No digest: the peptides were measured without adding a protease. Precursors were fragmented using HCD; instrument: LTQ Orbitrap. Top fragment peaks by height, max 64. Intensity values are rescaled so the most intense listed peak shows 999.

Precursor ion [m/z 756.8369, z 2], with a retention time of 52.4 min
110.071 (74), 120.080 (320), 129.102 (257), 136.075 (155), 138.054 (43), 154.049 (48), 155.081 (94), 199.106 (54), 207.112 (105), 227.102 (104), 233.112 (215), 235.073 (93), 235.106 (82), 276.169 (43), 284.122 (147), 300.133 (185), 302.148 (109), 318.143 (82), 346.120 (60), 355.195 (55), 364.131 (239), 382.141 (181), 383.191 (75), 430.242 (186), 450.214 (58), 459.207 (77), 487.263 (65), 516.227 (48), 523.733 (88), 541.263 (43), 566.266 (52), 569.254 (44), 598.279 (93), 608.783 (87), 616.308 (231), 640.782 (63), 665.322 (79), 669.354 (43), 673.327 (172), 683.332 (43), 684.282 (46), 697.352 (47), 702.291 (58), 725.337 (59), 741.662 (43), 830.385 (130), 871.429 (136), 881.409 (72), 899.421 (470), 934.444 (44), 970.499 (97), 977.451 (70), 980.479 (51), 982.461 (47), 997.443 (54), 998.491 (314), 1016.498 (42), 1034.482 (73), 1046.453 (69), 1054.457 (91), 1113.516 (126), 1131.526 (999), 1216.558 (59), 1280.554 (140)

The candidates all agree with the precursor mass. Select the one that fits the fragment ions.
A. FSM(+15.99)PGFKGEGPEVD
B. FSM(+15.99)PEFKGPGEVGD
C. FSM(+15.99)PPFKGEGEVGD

Option A: FSM(+15.99)PGFKGEGPEVD.

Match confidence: 0.99
Assignments:
ion	m/z
y2+ +VD	233.112
y4+ +PE	459.207
y5+ +G	516.227
y7+ +GE	702.291
y8+ +K	830.385
y9+ +F	977.451
y10+ +G	1034.482
y11+ +P	1131.526
y11++	566.266
b2+ +FS	235.106
b3+ +M(+15.99)	382.141
b9+	997.443
b10+ +G	1054.457
b12+ +PE	1280.554
b12++	640.782
y7-H2O+	684.282
y11-H2O+	1113.516
b3-CH4SO+	318.143
b3-H2O+	364.131
b12-CH4SO+	1216.558
a2+	207.112
int(PG)	155.081
int(PE-CO)	199.106
int(PE)	227.102
int(SM(+15.99))	235.073
int(FK)	276.169
int(EGP)	284.122
int(PGF)	302.148
int(GPEV)	383.191
int(PGFK)	430.242
int(PGFKG)	487.263
int(PGFKGE)	616.308
immonium F	120.080